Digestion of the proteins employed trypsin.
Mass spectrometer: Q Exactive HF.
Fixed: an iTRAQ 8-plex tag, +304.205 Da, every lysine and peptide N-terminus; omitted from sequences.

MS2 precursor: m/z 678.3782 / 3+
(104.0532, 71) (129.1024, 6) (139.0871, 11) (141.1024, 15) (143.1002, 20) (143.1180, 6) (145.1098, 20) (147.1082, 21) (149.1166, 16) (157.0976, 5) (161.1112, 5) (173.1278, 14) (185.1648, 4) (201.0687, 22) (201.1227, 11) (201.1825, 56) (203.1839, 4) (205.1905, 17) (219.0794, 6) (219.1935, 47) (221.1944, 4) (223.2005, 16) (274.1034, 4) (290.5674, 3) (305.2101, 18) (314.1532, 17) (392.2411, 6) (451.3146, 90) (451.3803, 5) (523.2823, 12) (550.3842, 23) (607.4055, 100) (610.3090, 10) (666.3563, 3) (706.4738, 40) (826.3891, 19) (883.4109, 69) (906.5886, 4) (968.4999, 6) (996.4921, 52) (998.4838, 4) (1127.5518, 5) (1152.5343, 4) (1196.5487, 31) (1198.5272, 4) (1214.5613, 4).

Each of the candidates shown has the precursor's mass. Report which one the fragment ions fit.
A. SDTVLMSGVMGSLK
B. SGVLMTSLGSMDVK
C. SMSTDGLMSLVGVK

Answer: C

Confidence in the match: secure
Assignments:
* 607.4055 = y3
* 451.3146 = y1
* 104.0532 = M immonium
* 883.4109 = b6
* 996.4921 = b7
* 706.4738 = y4
* 1196.5487 = b9-H2O
* 550.3842 = y2
* 201.0687 = internal MS-H2O
* 826.3891 = b5
* 305.2101 = tag ion
* 173.1278 = internal SL-CO
* 523.2823 = b2
* 201.1227 = internal SL
* 610.3090 = b3
* 129.1024 = internal VG-CO
* 968.4999 = a7
* 392.2411 = b1
* 219.0794 = internal MS
* 157.0976 = internal VG
* 1214.5613 = b9
* 906.5886 = y6
* 274.1034 = internal TDG